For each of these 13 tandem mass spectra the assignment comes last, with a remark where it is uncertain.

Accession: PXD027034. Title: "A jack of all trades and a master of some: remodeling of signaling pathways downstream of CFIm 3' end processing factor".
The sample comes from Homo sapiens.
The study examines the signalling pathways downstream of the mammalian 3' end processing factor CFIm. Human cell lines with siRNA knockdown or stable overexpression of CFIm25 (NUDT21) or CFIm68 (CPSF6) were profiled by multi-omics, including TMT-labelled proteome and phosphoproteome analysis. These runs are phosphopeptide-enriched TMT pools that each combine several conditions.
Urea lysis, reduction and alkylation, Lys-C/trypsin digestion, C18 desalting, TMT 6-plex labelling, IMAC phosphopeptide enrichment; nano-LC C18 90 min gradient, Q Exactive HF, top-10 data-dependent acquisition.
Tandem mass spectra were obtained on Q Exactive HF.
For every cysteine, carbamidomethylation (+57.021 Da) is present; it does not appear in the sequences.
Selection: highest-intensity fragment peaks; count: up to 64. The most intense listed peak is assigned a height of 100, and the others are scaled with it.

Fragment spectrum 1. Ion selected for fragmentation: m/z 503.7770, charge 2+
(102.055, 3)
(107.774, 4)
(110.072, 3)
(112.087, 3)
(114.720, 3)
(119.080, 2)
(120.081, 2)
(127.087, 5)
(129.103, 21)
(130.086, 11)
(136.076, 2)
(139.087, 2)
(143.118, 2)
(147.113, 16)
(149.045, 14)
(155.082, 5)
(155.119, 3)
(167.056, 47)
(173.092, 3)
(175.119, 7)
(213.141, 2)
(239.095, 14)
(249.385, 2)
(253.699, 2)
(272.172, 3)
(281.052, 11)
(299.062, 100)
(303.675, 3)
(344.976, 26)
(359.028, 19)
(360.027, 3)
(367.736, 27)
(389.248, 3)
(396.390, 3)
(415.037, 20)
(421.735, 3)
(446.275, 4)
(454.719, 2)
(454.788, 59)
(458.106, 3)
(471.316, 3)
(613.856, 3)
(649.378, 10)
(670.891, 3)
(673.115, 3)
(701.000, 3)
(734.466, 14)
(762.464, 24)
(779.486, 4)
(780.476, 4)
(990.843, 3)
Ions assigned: no ion series assigned
Proposed peptide: unassigned

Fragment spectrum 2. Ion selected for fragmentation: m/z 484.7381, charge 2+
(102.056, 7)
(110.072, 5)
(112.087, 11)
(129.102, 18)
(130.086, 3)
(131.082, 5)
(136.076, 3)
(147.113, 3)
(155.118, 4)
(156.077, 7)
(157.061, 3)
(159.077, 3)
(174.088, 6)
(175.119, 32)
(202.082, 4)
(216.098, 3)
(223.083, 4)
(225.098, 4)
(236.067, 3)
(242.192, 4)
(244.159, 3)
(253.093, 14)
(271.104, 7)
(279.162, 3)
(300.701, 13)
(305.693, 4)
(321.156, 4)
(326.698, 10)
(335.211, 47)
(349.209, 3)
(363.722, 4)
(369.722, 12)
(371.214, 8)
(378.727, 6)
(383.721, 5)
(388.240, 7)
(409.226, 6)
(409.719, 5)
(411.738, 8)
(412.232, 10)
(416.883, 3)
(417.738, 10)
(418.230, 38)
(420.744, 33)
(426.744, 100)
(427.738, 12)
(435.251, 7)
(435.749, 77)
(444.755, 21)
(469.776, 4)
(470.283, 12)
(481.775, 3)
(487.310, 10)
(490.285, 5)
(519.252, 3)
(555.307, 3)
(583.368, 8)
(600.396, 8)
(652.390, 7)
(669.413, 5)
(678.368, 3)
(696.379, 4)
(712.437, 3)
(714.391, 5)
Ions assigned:
| m/z | ion |
|---|---|
| 175.119 | y1 |
| 388.240 | y3 |
| 487.310 | y4 |
| 244.159 | y4++ |
| 600.396 | y5 |
| 300.701 | y5++ |
| 202.082 | b2 |
| 371.214 | y3-NH3 |
| 470.283 | y4-NH3 |
| 583.368 | y5-NH3 |
| 669.413 | y6-H3PO4 |
| 335.211 | y6-H3PO4++ |
| 378.727 | y7-H3PO4++ |
| 271.104 | b3-H3PO4 |
| 696.379 | b7-H3PO4 |
| 174.088 | a2 |
| 435.749 | precursor-H3PO4++ |
| 112.087 | R-NH3 immonium |
Proposed peptide: NSS[Phospho]IVGRR
P(correct): 0.99
Not ruled out: n/a
Precursor mass error: +1.7 ppm
Share of listed intensity explained: 39%
Protein match: Dedicator of cytokinesis protein 7 (DOCK7, Q96N67)
Position in protein: 438-445
Taxon: Homo sapiens

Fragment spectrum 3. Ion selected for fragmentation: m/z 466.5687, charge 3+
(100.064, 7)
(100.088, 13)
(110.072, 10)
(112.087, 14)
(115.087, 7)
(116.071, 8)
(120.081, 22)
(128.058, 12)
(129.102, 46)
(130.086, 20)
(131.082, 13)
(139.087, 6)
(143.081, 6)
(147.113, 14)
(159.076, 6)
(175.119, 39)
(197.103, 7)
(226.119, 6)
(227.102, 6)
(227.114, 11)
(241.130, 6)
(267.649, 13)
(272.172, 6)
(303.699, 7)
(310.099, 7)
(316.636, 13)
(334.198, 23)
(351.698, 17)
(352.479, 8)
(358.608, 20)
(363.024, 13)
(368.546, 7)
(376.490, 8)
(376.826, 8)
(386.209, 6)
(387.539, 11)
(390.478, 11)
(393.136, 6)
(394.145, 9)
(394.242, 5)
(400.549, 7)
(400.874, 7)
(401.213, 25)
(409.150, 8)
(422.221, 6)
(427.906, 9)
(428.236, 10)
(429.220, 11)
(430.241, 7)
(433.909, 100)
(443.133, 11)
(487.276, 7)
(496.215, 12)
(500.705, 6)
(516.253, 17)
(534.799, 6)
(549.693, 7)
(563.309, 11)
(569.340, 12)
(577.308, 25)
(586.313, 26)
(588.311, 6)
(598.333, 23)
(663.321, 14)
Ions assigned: no ion series assigned
Proposed peptide: unidentified

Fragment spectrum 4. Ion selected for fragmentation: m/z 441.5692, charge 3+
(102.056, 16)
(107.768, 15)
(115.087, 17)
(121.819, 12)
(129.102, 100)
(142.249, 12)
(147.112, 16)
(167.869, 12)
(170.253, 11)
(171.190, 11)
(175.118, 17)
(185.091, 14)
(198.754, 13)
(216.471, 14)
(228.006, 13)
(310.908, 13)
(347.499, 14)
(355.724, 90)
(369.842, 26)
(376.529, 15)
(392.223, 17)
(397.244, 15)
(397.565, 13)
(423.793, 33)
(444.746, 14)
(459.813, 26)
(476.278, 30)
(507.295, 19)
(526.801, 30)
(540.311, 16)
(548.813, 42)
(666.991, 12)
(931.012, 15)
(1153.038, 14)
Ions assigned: no ion series assigned
Proposed peptide: unidentified

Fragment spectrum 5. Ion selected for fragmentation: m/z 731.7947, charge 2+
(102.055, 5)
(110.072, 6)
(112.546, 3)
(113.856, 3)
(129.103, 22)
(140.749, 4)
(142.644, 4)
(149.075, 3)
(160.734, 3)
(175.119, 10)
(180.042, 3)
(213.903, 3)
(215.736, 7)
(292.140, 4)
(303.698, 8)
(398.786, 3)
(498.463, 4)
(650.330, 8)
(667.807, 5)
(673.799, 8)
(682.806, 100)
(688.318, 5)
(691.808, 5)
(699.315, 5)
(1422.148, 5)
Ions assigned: no ion series assigned
Proposed peptide: unknown

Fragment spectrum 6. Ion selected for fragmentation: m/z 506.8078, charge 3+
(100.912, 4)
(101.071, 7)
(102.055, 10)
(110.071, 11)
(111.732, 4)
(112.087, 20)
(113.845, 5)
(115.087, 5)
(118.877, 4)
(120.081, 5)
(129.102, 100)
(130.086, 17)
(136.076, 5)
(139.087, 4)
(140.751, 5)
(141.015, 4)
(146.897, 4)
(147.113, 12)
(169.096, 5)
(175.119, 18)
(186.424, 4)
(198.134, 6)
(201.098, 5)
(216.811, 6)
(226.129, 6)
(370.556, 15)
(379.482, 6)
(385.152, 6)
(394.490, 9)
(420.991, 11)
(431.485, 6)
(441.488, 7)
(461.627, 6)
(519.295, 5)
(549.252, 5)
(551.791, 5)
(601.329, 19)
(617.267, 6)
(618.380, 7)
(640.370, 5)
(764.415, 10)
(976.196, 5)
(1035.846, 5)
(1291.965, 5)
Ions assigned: no ion series assigned
Proposed peptide: no peptide assigned

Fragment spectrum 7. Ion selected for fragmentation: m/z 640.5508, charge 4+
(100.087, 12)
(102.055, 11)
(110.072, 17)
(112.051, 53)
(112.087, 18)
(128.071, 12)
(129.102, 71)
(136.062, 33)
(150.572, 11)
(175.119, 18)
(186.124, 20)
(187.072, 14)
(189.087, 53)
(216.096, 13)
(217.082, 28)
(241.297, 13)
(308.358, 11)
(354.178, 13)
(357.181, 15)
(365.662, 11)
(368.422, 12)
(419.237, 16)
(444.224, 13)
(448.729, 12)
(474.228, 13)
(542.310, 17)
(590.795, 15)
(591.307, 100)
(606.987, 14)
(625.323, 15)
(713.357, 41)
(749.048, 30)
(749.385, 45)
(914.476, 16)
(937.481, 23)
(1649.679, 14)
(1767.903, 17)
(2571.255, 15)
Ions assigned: no ion series assigned
Proposed peptide: unidentified

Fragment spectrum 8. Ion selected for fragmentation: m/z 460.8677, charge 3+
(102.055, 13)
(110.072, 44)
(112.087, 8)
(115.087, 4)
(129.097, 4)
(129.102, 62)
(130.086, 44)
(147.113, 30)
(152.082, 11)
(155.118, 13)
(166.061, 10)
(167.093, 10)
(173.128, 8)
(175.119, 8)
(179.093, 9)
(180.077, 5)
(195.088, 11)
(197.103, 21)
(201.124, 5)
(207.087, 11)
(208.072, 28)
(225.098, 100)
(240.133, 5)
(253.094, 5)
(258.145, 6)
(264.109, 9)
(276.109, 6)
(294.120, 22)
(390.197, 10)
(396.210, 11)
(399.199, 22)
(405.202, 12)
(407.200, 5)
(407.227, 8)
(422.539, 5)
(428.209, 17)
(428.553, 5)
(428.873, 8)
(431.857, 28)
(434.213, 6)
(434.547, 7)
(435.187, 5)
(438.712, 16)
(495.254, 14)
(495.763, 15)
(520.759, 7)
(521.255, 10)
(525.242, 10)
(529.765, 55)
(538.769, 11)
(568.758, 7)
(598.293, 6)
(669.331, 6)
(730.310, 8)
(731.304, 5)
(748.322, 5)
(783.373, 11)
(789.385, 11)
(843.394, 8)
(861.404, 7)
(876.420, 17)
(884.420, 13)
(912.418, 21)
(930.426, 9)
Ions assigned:
| m/z | ion |
|---|---|
| 147.113 | y1 |
| 390.197 | y3 |
| 789.385 | y7 |
| 876.420 | y8 |
| 438.712 | y8++ |
| 495.254 | y9++ |
| 431.857 | y11+++ |
| 225.098 | b2 |
| 253.094 | b4++ |
| 129.102 | y1-H2O |
| 130.086 | y1-NH3 |
| 258.145 | y2-H2O |
| 529.765 | y10-H3PO4++ |
| 598.293 | y11-H3PO4++ |
| 207.087 | b2-H2O |
| 294.120 | b3-H3PO4 |
| 407.200 | b4-H3PO4 |
| 568.758 | b11-H3PO4++ |
| 197.103 | a2 |
| 428.209 | precursor-H3PO4+++ |
| 173.128 | int LS-CO |
| 201.124 | int LS |
| 102.055 | E immonium |
| 110.072 | H immonium |
| 112.087 | R-NH3 immonium |
| 495.763 | y9++ isotope |
Proposed peptide: SHS[Phospho]LSGARDNEK
P(correct): 0.99
Not ruled out: n/a
Precursor mass error: -1.3 ppm
Share of listed intensity explained: 62%
Protein match: Transmembrane protein 184B (TMEM184B, Q9Y519)
Position in protein: 386-397
Taxon: Homo sapiens

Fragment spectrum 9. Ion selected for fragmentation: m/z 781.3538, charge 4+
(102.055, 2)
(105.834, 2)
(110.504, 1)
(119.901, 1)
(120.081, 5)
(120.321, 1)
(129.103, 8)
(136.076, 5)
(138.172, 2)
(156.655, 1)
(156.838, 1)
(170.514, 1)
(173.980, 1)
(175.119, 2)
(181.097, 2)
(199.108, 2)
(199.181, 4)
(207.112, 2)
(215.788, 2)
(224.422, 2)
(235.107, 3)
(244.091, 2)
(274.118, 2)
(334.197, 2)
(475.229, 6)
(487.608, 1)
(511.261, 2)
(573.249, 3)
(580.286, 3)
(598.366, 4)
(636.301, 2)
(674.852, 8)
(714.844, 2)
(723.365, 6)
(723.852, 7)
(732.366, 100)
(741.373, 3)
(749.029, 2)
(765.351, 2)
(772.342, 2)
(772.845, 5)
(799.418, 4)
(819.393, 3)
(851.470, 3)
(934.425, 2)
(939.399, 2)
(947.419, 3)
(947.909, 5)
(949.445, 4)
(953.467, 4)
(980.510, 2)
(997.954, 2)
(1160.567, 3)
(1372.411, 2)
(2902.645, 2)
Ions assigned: no ion series assigned
Proposed peptide: no confident match

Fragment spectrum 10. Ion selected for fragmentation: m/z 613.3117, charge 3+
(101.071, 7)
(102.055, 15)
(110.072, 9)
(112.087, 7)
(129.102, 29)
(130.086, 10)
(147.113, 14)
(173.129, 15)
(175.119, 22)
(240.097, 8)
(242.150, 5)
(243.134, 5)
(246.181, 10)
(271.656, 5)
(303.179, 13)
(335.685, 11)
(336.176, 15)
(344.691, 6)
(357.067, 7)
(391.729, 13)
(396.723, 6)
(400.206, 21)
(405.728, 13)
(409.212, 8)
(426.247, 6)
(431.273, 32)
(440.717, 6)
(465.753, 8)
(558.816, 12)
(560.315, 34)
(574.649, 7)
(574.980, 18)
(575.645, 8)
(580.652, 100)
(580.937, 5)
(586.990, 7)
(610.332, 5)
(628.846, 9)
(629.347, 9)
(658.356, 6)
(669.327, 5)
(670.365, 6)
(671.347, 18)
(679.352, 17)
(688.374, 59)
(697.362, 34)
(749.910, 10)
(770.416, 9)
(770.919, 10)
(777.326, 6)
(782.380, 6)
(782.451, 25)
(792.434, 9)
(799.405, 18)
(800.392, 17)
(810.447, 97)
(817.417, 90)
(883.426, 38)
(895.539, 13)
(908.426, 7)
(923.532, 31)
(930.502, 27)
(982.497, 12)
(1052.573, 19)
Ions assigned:
| m/z | ion |
|---|---|
| 175.119 | y1 |
| 303.179 | y2 |
| 431.273 | y3 |
| 560.315 | y4 |
| 688.374 | y5 |
| 344.691 | y5++ |
| 817.417 | y6 |
| 409.212 | y6++ |
| 930.502 | y7 |
| 465.753 | y7++ |
| 908.426 | b8 |
| 271.656 | y4-H2O++ |
| 670.365 | y5-H2O |
| 671.347 | y5-NH3 |
| 335.685 | y5-H2O++ |
| 336.176 | y5-NH3++ |
| 799.405 | y6-H2O |
| 800.392 | y6-NH3 |
| 400.206 | y6-H2O++ |
| 770.416 | y13-H3PO4++ |
| 426.247 | b4-H3PO4 |
| 610.332 | b6-H3PO4 |
| 697.362 | b7-H3PO4 |
| 777.326 | b7-H2O |
| 810.447 | b8-H3PO4 |
| 405.728 | b8-H3PO4++ |
| 923.532 | b9-H3PO4 |
| 1052.573 | b10-H3PO4 |
| 173.129 | a2 |
| 580.652 | precursor-H3PO4+++ |
| 243.134 | int IE |
| 101.071 | Q immonium |
| 102.055 | E immonium |
| 112.087 | R-NH3 immonium |
| 770.919 | y13-H3PO4++ isotope |
Proposed peptide: SLS[Phospho]RPSSLIEQEKQR
P(correct): 0.55
Not ruled out: S[Phospho]LSRPSSLIEQEKQR (prob. 0.20); SLSRPS[Phospho]SLIEQEKQR (prob. 0.15); SLSRPSS[Phospho]LIEQEKQR (prob. 0.05)
The fragments leave the site open.
Protein match: A-kinase anchor protein 13 (AKAP13, Q12802)
Position in protein: 2561-2575
Taxon: Homo sapiens

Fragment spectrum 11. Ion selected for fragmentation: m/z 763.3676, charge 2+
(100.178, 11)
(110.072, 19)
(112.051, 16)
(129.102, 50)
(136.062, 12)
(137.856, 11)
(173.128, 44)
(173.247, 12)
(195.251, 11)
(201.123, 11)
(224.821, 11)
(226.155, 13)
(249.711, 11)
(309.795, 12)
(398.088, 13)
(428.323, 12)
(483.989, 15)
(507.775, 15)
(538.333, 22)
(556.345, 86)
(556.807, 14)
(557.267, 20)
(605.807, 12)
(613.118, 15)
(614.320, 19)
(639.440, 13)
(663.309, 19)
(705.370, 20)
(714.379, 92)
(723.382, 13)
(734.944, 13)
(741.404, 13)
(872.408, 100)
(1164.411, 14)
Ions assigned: no ion series assigned
Proposed peptide: no peptide assigned

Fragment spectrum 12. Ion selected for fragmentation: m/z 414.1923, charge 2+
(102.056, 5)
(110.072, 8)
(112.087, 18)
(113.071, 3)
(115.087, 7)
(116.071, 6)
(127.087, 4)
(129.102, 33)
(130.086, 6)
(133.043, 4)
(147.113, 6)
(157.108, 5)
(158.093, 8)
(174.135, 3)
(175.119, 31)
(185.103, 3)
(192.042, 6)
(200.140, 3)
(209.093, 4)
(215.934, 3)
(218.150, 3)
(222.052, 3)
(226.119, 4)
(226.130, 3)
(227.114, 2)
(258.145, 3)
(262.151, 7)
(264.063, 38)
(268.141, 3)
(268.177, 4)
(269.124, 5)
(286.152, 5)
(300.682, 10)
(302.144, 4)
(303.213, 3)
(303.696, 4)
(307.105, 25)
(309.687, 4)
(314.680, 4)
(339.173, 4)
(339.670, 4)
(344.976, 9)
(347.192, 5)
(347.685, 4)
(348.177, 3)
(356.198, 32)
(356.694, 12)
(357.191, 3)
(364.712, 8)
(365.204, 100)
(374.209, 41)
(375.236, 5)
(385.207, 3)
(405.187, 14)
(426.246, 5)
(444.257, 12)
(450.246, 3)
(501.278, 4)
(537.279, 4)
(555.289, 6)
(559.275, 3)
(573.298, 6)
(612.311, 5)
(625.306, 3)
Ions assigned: no ion series assigned
Proposed peptide: no reliable match

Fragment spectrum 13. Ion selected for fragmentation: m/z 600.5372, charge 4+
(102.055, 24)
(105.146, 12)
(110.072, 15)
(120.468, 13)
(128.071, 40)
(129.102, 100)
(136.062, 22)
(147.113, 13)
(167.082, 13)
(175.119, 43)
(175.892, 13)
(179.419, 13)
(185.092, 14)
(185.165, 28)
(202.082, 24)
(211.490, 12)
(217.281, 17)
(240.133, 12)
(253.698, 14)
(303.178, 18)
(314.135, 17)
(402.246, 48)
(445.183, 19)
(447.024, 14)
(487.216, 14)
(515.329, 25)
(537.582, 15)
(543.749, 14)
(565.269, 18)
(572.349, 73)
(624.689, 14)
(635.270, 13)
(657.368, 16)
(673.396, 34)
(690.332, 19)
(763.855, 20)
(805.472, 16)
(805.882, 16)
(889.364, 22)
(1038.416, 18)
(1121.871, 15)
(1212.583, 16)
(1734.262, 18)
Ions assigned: no ion series assigned
Proposed peptide: unidentified